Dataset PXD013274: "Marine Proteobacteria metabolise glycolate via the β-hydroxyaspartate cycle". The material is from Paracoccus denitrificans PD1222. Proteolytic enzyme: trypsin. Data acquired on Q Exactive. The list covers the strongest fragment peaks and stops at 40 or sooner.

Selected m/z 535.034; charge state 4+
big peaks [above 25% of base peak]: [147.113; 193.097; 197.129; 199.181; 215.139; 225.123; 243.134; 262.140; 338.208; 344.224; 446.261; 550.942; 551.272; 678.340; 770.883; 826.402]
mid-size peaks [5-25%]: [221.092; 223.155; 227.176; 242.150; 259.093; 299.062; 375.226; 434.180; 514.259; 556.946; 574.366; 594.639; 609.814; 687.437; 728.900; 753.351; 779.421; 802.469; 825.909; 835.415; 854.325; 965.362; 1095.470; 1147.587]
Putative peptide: ELLLQGQHASEEDLKAIDK
Conf.: 0.99
Modifications: none | Theoretical neutral mass: 2136.1063 Da | Intensity explained: 65% | Neutral mass: 2136.107 Da
Peak assignments:
147.11: y1
199.18: internal LL-CO
215.14: a2
225.12: b2-H2O
227.18: internal LL
242.15: internal LQ
243.13: b2
259.09: internal EE
262.14: y2
338.21: b3-H2O
344.22: y6 2+
375.23: y3
446.26: y4
514.26: y14 3+
556.95: y15 3+
594.64: y16 3+
609.81: y11 2+
678.34: y12 2+
687.44: y6
770.88: y14 2+
802.47: y7
825.91: y15-H2O 2+
826.40: y15-NH3 2+
1147.59: y10